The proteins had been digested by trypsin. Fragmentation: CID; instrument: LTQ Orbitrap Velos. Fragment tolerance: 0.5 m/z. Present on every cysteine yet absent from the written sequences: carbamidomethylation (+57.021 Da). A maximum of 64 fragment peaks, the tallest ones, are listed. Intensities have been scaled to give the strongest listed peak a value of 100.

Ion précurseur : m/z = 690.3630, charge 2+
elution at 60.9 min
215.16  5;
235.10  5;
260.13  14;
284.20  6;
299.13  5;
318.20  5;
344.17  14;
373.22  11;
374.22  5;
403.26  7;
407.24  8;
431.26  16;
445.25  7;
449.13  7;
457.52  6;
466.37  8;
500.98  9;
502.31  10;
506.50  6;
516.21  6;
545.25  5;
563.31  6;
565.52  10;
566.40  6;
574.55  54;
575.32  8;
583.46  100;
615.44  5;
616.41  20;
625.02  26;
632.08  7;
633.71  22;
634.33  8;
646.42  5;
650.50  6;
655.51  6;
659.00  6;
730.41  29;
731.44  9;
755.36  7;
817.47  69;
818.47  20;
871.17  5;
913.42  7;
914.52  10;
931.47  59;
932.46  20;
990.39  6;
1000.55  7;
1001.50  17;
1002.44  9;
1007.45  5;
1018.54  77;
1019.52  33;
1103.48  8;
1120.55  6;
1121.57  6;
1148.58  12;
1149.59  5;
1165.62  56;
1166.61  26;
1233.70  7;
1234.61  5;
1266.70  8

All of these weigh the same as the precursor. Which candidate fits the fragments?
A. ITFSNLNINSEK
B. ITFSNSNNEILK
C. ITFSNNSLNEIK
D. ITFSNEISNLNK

Final answer: B, ITFSNSNNEILK. How many b and y ions match? 12 for A, 20 for B, 15 for C and 14 for D.

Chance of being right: 99%
Fragment ions:
260.13: y2
373.22: y3
502.31: y4
616.41: y5
730.41: y6
817.47: y7
931.47: y8
466.37: y8 2+
1018.54: y9
1165.62: y10
583.46: y10 2+
1266.70: y11
633.71: y11 2+
215.16: b2
449.13: b4
563.31: b5
1007.45: b9
1120.55: b10
1233.70: b11
913.42: y8-H2O
914.52: y8-NH3
1000.55: y9-H2O
1001.50: y9-NH3
500.98: y9-H2O 2+
1148.58: y10-NH3
574.55: y10-H2O 2+
625.02: y11-H2O 2+
344.17: b3-H2O
431.26: b4-H2O
545.25: b5-H2O
990.39: b9-NH3
1103.48: b10-NH3
731.44: y6 isotope
818.47: y7 isotope
932.46: y8 isotope
1002.44: y9-NH3 isotope
1019.52: y9 isotope
1149.59: y10-NH3 isotope
1166.61: y10 isotope
1234.61: b11 isotope